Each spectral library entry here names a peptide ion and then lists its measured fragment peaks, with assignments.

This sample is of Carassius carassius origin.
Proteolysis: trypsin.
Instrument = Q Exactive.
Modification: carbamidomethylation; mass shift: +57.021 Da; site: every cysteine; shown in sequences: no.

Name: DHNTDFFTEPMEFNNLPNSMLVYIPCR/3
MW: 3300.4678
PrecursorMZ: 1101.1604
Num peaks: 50
162.598 66
164.352 21
175.119 40 y1
184.072 30 b3²⁺
204.087 50
212.103 54 int PN
246.577 40
253.092 61 b2
281.127 30 int PNS-H2O
299.136 49 int PNS
330.938 40
342.719 31
366.140 64
367.135 36 b3
415.175 55 y3-NH3
416.173 18
418.853 73
432.201 974 y3
456.151 37
478.802 36
543.261 64 int PNSML
545.284 248 y4
547.017 35
547.086 58
650.375 94
650.474 39
708.348 547 y5
730.280 56 b6
733.297 82 int PMEFNN
807.414 231 y6
846.377 66
877.353 145 b7
920.501 146 y7
957.424 51
967.930 49
1089.433 121 b9-H2O
1090.436 137 b9-H2O iso1
1098.490 67
1107.437 541 b9
1253.593 47
1303.581 64
1349.670 999 y11
1408.616 64
1462.733 89
1650.717 58
1952.808 76 b16
2611.291 73
2677.603 74
3003.698 78
3316.610 96
Match probability: 99%

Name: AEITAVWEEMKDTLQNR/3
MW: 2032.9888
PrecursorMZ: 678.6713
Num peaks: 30
155.081 54
158.725 63
159.092 105 immonium W
162.612 178
162.662 61
168.593 54
173.092 203 a2
175.120 76 y1
201.086 382 b2
210.581 67
215.139 97 int IT
330.908 94
355.508 80
418.775 145
418.822 157
420.779 115
547.000 136
650.425 328
688.669 142
725.338 546 y11²⁺
725.854 155
745.861 124
774.871 261 y12²⁺
810.390 240 y13²⁺
917.464 477 y15²⁺
1134.542 199 y9
1263.592 220 y10
1388.696 190
1413.641 196
1720.819 999 y14
Match probability: 99%